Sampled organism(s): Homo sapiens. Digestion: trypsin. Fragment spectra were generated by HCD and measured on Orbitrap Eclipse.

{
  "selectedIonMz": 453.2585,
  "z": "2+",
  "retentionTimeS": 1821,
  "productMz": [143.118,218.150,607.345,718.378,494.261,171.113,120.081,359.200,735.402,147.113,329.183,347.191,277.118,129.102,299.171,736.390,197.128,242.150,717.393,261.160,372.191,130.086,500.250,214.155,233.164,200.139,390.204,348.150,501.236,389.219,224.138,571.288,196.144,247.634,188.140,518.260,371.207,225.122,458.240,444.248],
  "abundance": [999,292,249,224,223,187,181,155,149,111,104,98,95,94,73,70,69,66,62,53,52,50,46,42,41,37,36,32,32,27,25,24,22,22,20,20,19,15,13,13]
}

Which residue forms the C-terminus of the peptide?
K = lysine.

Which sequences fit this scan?
GLQLFEAK
Conf.: 99%

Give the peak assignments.
immonium F (120.081), y1-H2O (129.102), y1-NH3 (130.086), a2 (143.118), y1 (147.113), b2 (171.113), y2-H2O (200.139), internal-LQ-CO (214.155), y2 (218.150), internal-LF-CO (233.164), internal-LQ (242.150), y4++ (247.634), internal-LF (261.160), internal-FE (277.118), b3 (299.171), y3-H2O (329.183), y3 (347.191), y6-H2O++ (359.200), internal-LFE-H2O (372.191), internal-QLF (389.219), internal-LFE (390.204), prec-H2O++ (444.248), y4 (494.261), internal-QLFE (518.260), y5 (607.345), y6-H2O (717.393), y6-NH3 (718.378), y6 (735.402)

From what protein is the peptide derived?
Pleckstrin homology-like domain family A member 3 (PHLDA3, Q9Y5J5), residues 37 to 44.

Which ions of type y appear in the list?
y1, y2, y3, y4, y5 and y6.

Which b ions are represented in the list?
b2 and b3.

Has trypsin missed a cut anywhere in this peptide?
There are none.